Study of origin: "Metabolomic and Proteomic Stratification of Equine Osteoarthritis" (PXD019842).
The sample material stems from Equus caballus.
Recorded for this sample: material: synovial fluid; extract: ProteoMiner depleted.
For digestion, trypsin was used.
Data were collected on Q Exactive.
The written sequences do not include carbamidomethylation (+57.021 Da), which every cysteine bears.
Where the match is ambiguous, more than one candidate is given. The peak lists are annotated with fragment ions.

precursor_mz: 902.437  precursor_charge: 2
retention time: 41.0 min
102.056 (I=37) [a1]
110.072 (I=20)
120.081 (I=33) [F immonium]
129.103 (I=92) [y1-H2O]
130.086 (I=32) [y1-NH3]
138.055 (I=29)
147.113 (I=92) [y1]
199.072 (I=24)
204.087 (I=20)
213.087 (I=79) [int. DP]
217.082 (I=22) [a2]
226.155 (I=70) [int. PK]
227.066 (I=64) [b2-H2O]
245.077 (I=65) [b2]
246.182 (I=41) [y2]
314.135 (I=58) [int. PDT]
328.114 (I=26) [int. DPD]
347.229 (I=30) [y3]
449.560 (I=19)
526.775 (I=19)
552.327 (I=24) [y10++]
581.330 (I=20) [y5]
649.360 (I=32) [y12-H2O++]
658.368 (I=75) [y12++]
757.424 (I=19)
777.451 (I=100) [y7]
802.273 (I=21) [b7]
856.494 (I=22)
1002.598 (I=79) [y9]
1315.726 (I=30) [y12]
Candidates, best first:
  EDEDPDTPKPVSFTVK 99%
Molecular formula: C79H122N18O30
Intensity explained: 87%
Cleavages seen: 9 of 15
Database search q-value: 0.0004
Neutral mass: 1802.859 Da
Order not shown by the fragments: E1-D2, E3-D4, P5-D6, P8-K9, P10-V11, S12-F13